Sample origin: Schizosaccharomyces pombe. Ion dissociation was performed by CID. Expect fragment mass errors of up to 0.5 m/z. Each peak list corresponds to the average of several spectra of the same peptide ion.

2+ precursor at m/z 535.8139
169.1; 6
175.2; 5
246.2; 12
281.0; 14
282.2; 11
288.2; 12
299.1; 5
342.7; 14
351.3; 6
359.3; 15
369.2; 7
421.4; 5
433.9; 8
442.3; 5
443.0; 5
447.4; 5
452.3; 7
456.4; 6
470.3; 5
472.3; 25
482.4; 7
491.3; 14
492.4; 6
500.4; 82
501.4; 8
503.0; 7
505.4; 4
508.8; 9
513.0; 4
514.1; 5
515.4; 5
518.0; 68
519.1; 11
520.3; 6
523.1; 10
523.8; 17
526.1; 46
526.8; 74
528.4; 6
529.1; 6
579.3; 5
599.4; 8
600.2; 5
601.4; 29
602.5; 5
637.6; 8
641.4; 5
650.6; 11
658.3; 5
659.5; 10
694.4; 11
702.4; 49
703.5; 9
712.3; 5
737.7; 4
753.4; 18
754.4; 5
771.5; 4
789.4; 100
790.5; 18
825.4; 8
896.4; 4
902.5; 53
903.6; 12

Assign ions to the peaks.
175.2 is y1; 246.2 is y2; 359.3 is y3; 472.3 is y4; 601.4 is y5; 702.4 is y6; 789.4 is y7; 902.5 is y8; 500.4 is y9++; 169.1 is b2; 282.2 is b3; 369.2 is b4; 470.3 is b5; 599.4 is b6; 712.3 is b7; 825.4 is b8; 896.4 is b9; 342.7 is y6-H2O++; 771.5 is y7-H2O; 491.3 is y9-H2O++; 351.3 is b4-H2O; 452.3 is b5-H2O; 694.4 is b7-H2O; 442.3 is a5; 526.8 is prec-H2O++; 602.5 is y5 iso1; 703.5 is y6 iso1; 790.5 is y7 iso1; 903.6 is y8 iso1

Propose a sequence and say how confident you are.
APLSTEILAR (99%)

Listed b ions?
b2, b3, b4, b5, b6, b7, b8 and b9.

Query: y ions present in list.
y1, y2, y3, y4, y5, y6, y7, y8 and y9.